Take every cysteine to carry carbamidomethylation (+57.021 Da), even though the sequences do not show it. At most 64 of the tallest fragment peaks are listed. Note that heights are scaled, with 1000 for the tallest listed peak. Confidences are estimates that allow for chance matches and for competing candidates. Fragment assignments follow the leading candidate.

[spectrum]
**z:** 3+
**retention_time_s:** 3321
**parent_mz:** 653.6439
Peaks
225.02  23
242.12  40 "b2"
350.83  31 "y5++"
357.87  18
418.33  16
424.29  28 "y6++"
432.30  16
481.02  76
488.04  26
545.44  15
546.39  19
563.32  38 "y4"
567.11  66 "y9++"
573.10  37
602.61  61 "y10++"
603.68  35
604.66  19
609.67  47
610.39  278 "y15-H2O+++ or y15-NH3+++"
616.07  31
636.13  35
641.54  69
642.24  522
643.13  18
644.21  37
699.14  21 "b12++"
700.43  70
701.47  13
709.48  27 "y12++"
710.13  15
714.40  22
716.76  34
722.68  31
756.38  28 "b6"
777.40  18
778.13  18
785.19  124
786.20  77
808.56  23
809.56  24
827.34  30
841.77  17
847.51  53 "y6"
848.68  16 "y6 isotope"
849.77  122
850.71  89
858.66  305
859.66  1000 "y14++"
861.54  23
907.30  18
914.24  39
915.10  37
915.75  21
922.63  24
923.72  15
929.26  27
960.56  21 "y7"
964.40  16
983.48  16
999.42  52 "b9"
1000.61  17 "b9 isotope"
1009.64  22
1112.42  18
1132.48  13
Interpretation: LQFH(ox)DVAGDIFHQQCK, medium
Measured neutral mass: 1957.910 Da

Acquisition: Sample origin: Homo sapiens. Sample details: genotype: G6PD site-specific acetyl-lysine K497; extract: in-gel trypsin digest of G6PD band. Protein cleavage by trypsin. Data were collected with CID fragmentation on LTQ Orbitrap. Expect fragment mass errors of up to 0.5 m/z.